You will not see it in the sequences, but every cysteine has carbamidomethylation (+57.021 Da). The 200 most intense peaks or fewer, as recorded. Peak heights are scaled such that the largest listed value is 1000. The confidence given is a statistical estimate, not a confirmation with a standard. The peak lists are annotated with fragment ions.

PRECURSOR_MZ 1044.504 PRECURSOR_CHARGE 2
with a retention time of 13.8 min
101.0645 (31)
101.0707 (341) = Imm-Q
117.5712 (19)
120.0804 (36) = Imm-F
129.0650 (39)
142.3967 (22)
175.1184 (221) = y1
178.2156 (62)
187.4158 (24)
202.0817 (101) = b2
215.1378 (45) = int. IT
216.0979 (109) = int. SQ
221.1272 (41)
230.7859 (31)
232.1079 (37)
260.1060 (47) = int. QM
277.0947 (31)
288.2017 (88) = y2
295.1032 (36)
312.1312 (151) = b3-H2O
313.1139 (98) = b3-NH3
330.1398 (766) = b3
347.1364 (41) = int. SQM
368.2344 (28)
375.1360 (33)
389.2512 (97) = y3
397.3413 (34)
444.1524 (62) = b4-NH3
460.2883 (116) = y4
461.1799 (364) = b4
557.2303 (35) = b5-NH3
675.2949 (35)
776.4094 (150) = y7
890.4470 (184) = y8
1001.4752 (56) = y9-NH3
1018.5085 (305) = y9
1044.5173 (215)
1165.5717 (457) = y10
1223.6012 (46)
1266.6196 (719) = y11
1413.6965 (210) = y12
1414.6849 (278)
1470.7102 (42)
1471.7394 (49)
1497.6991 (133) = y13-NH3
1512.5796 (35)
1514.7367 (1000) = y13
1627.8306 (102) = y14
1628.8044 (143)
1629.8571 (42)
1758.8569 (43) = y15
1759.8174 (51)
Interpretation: NSQMITFTFQNGCVATLR
Confidence: firm, 99%
Modifications: only the fixed ones | Intensity explained: 81% | Backbone bonds with an ion: 14 of 17 | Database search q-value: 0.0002 | Measured neutral mass: 2086.993 Da | Order not shown by the fragments: N1-S2, G12-V14

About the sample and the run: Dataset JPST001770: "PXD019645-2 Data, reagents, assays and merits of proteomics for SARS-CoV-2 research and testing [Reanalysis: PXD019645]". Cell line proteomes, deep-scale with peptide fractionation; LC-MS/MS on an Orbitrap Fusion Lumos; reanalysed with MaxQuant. Digestion protease: trypsin. Instrument of acquisition: Orbitrap Fusion Lumos.